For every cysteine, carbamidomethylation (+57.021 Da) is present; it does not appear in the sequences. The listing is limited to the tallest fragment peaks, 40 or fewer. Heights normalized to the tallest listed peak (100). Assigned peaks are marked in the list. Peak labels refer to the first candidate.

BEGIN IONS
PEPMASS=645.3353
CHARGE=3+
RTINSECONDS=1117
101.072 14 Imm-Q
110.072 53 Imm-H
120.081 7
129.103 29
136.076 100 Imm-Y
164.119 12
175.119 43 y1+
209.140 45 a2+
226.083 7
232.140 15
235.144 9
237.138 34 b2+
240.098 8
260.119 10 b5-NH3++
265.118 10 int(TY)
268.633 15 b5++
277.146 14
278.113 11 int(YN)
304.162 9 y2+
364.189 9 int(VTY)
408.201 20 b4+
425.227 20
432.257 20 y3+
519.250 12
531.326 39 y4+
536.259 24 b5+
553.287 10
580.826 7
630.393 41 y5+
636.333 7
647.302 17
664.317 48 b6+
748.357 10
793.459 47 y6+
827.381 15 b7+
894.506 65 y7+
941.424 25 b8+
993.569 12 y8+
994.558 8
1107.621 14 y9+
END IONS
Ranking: {"HVGNQQYNVTYVVKER": "99%"}
Precursor error: +1.8 ppm
Cleavages seen: 13 of 15
Protein: Filamin-B (FLNB, O75369)
Location: 2563-2578

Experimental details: The origin of the sample is Homo sapiens. Experimental condition: strain: primary human umbilical vein endothelial cells (HUVEC); material: cells; extract: nuclear protein fraction; treatment: untreated control; method: Q Exactive, data-dependent label-free. Peptides were generated by digestion with trypsin. Dissociation method: HCD.